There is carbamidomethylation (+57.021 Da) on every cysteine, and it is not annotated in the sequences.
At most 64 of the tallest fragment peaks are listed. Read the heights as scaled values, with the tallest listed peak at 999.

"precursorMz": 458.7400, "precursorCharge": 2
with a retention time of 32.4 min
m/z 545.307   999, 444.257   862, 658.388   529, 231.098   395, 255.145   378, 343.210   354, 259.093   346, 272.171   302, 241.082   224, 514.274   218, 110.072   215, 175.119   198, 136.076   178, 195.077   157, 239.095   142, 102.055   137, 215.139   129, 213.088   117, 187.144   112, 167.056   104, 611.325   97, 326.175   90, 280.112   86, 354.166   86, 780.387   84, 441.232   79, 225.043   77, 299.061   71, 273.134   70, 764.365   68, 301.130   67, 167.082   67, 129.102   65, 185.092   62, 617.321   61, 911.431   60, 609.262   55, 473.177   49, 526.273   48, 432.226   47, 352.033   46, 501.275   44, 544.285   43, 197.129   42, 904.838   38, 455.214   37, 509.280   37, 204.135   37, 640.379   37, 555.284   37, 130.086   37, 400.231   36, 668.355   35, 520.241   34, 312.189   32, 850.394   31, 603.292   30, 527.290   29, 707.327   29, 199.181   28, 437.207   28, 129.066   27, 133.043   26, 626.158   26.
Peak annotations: 102.055 is a1; 175.119 is y1; 187.144 is int(LT-28); 197.129 is int(LT-18); 215.139 is int(LT); 231.098 is a2; 241.082 is b2-18; 255.145 is y2-17; 259.093 is b2; 272.171 is y2; 343.210 is y3; 354.166 is b3-18; 444.257 is y4; 455.214 is b4-18; 527.290 is y5-18; 545.307 is y5; 640.379 is y6-18; 658.388 is y6
Proposed peptide: EELTTAPR, almost certain
Modifications: none | Formula: C38H65N11O15 | Monoisotopic mass: 915.4662 Da | Precursor mass error: -0.8 ppm | Explained intensity: 62% | Bonds covered: 6 of 7 | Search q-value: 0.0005 | From protein: Male fertility factor kl5 (kl-5, Q5LJN5) | Position in protein: 4459-4466 | Taxon: Drosophila melanogaster
Probable second peptide in the scan: RQGTTYGPPNQR [z=3] - 514.274 is y4; 544.285 is b5; 611.325 is y5; 764.365 is b7

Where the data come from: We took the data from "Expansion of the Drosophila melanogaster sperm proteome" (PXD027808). Taxon: Drosophila melanogaster. Recorded for this sample: strain: w1118; material: sperm from seminal vesicles; time: 7 days old; medium: cornmeal medium. The enzyme used for digestion was trypsin. The peptides were measured on Q Exactive.